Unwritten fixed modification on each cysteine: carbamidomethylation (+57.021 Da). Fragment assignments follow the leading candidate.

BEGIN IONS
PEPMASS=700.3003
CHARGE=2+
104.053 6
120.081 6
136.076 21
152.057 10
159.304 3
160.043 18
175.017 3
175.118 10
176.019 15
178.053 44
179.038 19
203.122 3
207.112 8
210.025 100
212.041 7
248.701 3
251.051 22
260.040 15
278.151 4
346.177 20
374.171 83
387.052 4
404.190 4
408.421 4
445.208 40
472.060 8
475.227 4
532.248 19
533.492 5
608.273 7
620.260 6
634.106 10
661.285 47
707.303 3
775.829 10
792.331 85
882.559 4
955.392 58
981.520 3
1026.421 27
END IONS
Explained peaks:
175.12	y1 +R
404.19	y3 +ND
532.25	y4 +Q
661.29	y5 +E
792.33	y6 +M
955.39	y7 +Y
1026.42	y8 +A
374.17	b3 +(-17.03)-QYV
445.21	b4 +A
608.27	b5 +Y
346.18	a3
104.05	imm. M
136.08	imm. Y
First choice: (-17.03)-QYVAYMEQNDR
Probability: 0.99
Elemental formula: C60H86N16O21S; Mass error: -1.0 ppm; Share of listed intensity explained: 55%; Backbone bonds with an ion: 7 of 10; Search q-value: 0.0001; Taxon: Escherichia coli

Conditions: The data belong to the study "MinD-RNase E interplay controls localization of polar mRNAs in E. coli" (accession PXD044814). The sample under study is from Escherichia coli. Sample details: strain: chi1488 (minicell-producing); material: minicells (cell poles); extract: anti-GFP pull-down of MS2-GFP-bound RNA, on-bead tryptic digest. Digested with trypsin. Mass spectrometer: Q Exactive Plus. The peak lists were processed by MaxQuant, which moves fragments of known charge to their 1+ m/z.